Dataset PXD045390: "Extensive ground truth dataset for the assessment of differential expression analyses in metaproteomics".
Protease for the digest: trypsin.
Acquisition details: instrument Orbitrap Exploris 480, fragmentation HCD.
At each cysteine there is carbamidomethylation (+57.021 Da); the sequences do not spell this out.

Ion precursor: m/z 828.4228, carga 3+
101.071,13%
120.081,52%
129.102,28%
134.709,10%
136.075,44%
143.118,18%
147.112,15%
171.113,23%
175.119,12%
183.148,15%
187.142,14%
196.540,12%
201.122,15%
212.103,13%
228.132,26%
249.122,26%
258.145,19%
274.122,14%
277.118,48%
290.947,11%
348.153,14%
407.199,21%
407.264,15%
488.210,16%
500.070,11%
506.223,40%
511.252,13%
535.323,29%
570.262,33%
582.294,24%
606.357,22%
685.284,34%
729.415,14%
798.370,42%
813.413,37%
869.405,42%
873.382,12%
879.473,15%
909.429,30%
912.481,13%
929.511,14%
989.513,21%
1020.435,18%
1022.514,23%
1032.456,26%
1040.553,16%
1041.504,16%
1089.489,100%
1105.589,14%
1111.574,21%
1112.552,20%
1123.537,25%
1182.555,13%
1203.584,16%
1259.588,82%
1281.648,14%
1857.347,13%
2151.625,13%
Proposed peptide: FEAGTPPIVQAIGLGYALDYMEK (firm)
Error: +0.5 ppm | Share of listed intensity explained: 69% | Bonds covered: 15 of 22 | Precursor neutral mass: 2482.247 Da
Peak identities: {"y9": 1089.489, "y11": 1259.588, "imm F": 120.081, "b2": 277.118, "imm Y": 136.075, "y6": 798.370, "y7": 869.405, "b5": 506.223, "b8": 813.413, "y5": 685.284, "y4": 570.262, "internal PPIVQ": 535.323, "y1-H2O": 129.102, "y8": 1032.456, "internal VQ": 228.132, "a2": 249.122, "b10-H2O": 1022.514, "internal IG": 171.113, "internal PPIVQA": 606.357, "y3": 407.199, "y18(2+)": 989.513, "b11": 1111.574, "y2-H2O": 258.145, "internal IG-CO": 143.118, "b5-H2O": 488.210, "y1": 147.112, "internal PPIV": 407.264, "b3": 348.153, "imm Q": 101.071, "b9": 912.481}